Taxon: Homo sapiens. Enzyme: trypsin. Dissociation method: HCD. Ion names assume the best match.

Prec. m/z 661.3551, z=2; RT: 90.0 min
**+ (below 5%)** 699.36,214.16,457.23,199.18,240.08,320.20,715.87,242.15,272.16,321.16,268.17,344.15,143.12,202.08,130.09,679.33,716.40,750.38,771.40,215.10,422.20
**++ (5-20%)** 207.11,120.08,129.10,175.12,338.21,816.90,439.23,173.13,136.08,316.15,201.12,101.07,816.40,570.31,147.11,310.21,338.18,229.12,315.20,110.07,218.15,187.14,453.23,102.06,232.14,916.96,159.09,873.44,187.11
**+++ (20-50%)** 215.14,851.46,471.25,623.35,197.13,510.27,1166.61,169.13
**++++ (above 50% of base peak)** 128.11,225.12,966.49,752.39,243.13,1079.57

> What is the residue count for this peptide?
Length: 11 residues.

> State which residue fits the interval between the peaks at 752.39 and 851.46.
The interval measures 99.07 and matches valine (V), residue mass 99.07.

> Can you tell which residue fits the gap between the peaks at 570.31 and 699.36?
The step is 129.05; glutamate (E) has residue mass 129.04 and matches it.

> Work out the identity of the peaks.
175.12 [y1], 338.18 [y2], 439.23 [y3], 510.27 [y4], 623.35 [y5], 752.39 [y6], 851.46 [y7], 966.49 [y8], 1079.57 [y9], 1166.61 [y10], 243.13 [b2], 471.25 [b4], 570.31 [b5], 699.36 [b6], 321.16 [y2-NH3], 422.20 [y3-NH3], 225.12 [b2-H2O], 338.21 [b3-H2O], 453.23 [b4-H2O], 128.11 [a1], 215.14 [a2], 173.13 [SL-CO internal], 187.11 [DV-CO internal], 201.12 [SL internal], 215.10 [DV internal], 229.12 [LD internal], 316.15 [SLD internal], 344.15 [DVE internal], 457.23 [LDVE internal], 102.06 [immonium E], 136.08 [immonium Y]

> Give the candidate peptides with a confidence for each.
(+42.01)-LSLDVEIATYR, 0.99

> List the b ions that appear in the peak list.
b2, b4, b5 and b6.

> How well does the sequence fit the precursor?
Error +2.4 ppm vs. calculated m/z 661.3535.

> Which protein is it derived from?
Keratin, type II cytoskeletal 78 (KRT78, Q8N1N4), residues 404 to 414 (shared; other genes: 1).